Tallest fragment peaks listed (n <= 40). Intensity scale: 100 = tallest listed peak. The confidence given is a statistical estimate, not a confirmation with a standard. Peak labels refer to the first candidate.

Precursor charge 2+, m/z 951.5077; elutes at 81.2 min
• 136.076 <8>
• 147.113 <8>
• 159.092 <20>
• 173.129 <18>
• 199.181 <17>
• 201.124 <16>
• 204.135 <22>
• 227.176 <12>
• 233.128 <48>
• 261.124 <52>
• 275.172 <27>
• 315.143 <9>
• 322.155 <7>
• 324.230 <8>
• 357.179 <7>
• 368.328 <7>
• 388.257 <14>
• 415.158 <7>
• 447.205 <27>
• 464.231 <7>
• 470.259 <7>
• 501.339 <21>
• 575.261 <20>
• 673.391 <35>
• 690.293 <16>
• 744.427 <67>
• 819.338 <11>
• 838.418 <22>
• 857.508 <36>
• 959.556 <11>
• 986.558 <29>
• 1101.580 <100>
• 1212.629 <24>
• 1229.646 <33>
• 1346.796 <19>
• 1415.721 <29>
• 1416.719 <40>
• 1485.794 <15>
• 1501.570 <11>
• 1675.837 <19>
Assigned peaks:
147.11: y1
204.14: y2
275.17: y3
388.26: y4
501.34: y5
673.39: y7
744.43: y8
857.51: y9
986.56: y10
1101.58: y11
1229.65: y12
1415.72: y13
1675.84: y15
838.42: y15^2
227.18: b2
324.23: b3
199.18: a2
233.13: PY-28 internal
261.12: PY internal
357.18: IAGD internal
447.21: PYW internal
575.26: PYWQ internal
690.29: PYWQD internal
819.34: PYWQDE internal
136.08: immonium Y
159.09: immonium W
1416.72: y13 isotope
Likeliest peptide: LLPYWQDEIAGDLLAGK, high, 99%
Molecular formula: C89H136N20O26
Calculated monoisotopic mass: 1900.9935 Da
Precursor mass error: +3.9 ppm
Matched intensity: 83%
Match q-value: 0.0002
Neutral mass: 1901.001 Da
Order not shown by the fragments: G11-D12

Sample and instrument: Sample source (organism): Candida albicans. The sample: strain: T0; genotype: wild type; material: cells; medium: YPD; time: exponential phase (OD 1.0-1.5). Protein cleavage by trypsin. The data come from Q Exactive.